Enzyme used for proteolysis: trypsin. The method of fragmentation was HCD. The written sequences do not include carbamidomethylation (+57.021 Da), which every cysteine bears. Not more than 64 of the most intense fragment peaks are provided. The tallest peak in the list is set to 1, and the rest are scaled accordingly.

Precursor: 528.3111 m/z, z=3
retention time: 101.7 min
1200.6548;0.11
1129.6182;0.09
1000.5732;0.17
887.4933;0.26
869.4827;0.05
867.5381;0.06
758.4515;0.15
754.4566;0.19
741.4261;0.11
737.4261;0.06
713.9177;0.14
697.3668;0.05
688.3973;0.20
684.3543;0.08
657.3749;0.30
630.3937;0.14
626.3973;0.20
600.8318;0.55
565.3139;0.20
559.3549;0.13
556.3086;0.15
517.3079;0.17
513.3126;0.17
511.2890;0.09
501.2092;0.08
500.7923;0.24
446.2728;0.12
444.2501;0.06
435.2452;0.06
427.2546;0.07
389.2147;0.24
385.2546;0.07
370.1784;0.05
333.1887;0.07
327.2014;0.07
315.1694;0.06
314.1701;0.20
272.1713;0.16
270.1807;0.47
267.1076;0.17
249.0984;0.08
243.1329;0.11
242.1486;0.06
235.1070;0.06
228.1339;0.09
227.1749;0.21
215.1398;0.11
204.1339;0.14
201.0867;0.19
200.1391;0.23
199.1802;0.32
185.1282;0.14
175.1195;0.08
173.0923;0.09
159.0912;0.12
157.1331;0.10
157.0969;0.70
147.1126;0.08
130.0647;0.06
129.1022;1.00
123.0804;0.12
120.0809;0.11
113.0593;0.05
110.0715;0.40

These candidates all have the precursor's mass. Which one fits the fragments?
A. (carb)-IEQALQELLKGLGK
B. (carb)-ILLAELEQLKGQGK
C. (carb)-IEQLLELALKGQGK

(B)
Matches among the b and y ions: 4 for A, 18 for B and 7 for C.

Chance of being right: 99%
Annotation: 147.1126 -> y1; 204.1339 -> y2; 389.2147 -> y4; 517.3079 -> y5; 630.3937 -> y6; 758.4515 -> y7; 887.4933 -> y8; 444.2501 -> y8²⁺; 1000.5732 -> y9; 500.7923 -> y9²⁺; 1129.6182 -> y10; 565.3139 -> y10²⁺; 1200.6548 -> y11; 600.8318 -> y11²⁺; 657.3749 -> y12²⁺; 713.9177 -> y13²⁺; 157.0969 -> b1; 270.1807 -> b2; 315.1694 -> y3-NH3; 741.4261 -> y7-NH3; 869.4827 -> y8-H2O; 435.2452 -> y8-H2O²⁺; 556.3086 -> y10-H2O²⁺; 129.1022 -> a1; 157.1331 -> internal LA-CO; 173.0923 -> internal AE-CO; 185.1282 -> internal LA; 199.1802 -> internal LL-CO; 201.0867 -> internal AE; 215.1398 -> internal EL-CO; 227.1749 -> internal LL; 242.1486 -> internal QL; 243.1329 -> internal EL; 314.1701 -> internal LAE; 427.2546 -> internal LLAE
Likely co-fragmented peptide: NLVTTWLQLQIPR (3+), giving 175.1195 -> y1; 228.1339 -> b2; 272.1713 -> y2; 327.2014 -> b3; 385.2546 -> y3; 513.3126 -> y4; 626.3973 -> y5; 754.4566 -> y6; 867.5381 -> y7